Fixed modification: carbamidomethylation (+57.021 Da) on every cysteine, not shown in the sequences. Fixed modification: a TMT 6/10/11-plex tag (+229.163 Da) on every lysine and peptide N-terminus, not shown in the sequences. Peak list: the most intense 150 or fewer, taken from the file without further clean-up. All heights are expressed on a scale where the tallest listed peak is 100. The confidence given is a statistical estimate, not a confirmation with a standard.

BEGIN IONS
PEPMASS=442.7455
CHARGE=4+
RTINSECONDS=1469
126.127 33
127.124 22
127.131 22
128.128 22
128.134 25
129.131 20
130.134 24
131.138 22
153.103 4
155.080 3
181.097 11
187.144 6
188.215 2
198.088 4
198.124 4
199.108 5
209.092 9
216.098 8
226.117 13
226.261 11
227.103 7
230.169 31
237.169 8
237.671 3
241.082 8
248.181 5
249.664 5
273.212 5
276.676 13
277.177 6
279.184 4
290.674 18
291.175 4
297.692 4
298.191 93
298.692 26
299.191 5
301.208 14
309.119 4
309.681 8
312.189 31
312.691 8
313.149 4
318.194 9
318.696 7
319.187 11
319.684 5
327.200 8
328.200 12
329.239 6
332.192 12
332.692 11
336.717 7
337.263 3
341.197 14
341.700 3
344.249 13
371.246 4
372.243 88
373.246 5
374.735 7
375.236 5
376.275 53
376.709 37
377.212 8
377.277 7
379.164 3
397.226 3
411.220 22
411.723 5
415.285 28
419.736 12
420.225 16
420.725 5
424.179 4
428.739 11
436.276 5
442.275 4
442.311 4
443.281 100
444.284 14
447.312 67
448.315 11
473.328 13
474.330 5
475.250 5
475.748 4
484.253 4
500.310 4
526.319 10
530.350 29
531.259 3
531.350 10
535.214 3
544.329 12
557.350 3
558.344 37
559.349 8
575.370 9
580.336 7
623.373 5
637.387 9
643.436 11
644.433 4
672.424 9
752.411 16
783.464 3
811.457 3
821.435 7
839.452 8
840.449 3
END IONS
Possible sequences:
1. AAATPE(-18.01)SQEPQAK [low]
2. AAAT(-18.01)PESQEPQAK [very low]
3. AAATPES(-18.01)QEPQAK [very low]
These differ only in where the modification sits.
Annotated peaks for the first candidate: 126.127 [tag reporter]; 127.124 [tag reporter]; 127.131 [tag reporter]; 128.128 [tag reporter]; 128.134 [tag reporter]; 129.131 [tag reporter]; 130.134 [tag reporter]; 131.138 [tag reporter]; 230.169 [whole tag]; 273.212 [a1]; 301.208 [b1]; 328.200 [y4-NH3 2+]; 336.717 [y4 2+]; 344.249 [a2]; 372.243 [b2]; 373.246 [b2 M+1]; 376.275 [y1]; 377.277 [y1 M+1]; 415.285 [a3]; 424.179 [internal PE(-18.01)SQ]; 447.312 [y2]; 448.315 [y2 M+1]; 526.319 [b4-H2O]; 544.329 [b4]; 558.344 [y3-NH3]; 559.349 [y3-NH3 M+1]; 575.370 [y3]; 623.373 [b5-H2O]; 672.424 [y4]; 752.411 [b6]; 783.464 [y5-H2O]; 821.435 [b7-H2O]; 839.452 [b7]; 840.449 [b7 M+1]

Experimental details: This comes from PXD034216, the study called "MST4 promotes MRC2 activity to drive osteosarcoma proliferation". Derived from Homo sapiens. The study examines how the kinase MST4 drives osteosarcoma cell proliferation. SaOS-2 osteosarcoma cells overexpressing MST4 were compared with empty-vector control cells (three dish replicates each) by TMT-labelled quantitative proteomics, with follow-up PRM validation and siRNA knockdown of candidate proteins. Digestion protease: trypsin. Fragmentation: HCD; instrument: Orbitrap Fusion.